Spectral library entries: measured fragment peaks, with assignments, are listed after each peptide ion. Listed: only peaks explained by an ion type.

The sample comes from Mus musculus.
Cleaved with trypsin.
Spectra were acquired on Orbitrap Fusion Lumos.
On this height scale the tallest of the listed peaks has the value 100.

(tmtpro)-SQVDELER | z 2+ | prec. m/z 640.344
112.09 <5> <immonium R-NH3>
158.09 <7> <y1-NH3>
175.12 <77> <y1>
215.10 <3> <internal VD>
215.14 <3> <internal EL-CO>
243.13 <6> <internal EL>
245.08 <8> <internal DE>
287.13 <9> <y2-NH3>
304.16 <6> <y2>
305.21 <13> <cleaved tag>
364.25 <3> <a1>
392.25 <12> <b1>
400.22 <5> <y3-NH3>
417.25 <34> <y3>
502.29 <4> <b2-H2O>
520.30 <22> <b2>
528.28 <9> <y4-H2O>
546.29 <100> <y4>
591.38 <4> <a3>
619.37 <16> <b3>
644.29 <4> <y5-NH3>
661.31 <8> <y5>
734.40 <50> <b4>
760.38 <6> <y6>
835.45 <5> <a5>
863.44 <45> <b5>
871.42 <3> <y7-NH3>
888.44 <7> <y7>
976.53 <10> <b6>
Probability: 0.99

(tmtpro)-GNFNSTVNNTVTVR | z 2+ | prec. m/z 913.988
120.08 <11> <immonium F>
175.12 <100> <y1>
257.16 <14> <y2-NH3>
274.19 <15> <y2>
305.21 <55> <cleaved tag>
358.21 <15> <y3-NH3>
362.24 <31> <b1>
375.24 <25> <y3>
448.28 <12> <a2>
474.30 <23> <y4>
476.28 <45> <b2>
575.35 <14> <y5>
595.35 <28> <a3>
623.35 <24> <b3>
689.39 <15> <y6>
709.40 <13> <a4>
737.39 <44> <b4>
786.41 <22> <y7-NH3>
803.44 <17> <y7>
806.41 <13> <b5-H2O>
824.42 <26> <b5>
902.50 <22> <y8>
904.98 <12> <prec-H2O²⁺>
907.46 <24> <b6-H2O>
925.47 <30> <b6>
1003.55 <20> <y9>
1006.53 <13> <b7-H2O>
1024.54 <41> <b7>
1090.59 <41> <y10>
1138.58 <21> <b8>
1204.63 <46> <y11>
1351.70 <26> <y12>
1465.74 <19> <y13>
Probability: 0.99

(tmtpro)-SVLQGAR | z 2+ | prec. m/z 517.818
112.09 <11> <immonium R-NH3>
158.09 <37> <y1-NH3>
175.12 <100> <y1>
229.13 <15> <y2-NH3>
246.16 <6> <y2>
257.12 <5> <internal QGA>
286.15 <31> <y3-NH3>
303.18 <18> <y3>
305.21 <22> <cleaved tag>
370.21 <4> <internal LQGA>
392.25 <31> <b1>
414.21 <21> <y4-NH3>
431.24 <12> <y4>
463.32 <11> <a2>
473.30 <8> <b2-H2O>
491.31 <82> <b2>
527.29 <13> <y5-NH3>
544.32 <16> <y5>
576.40 <9> <a3>
604.40 <92> <b3>
643.39 <15> <y6>
704.46 <8> <a4>
732.46 <37> <b4>
789.48 <48> <b5>
843.48 <5> <b6-NH3>
Probability: 0.99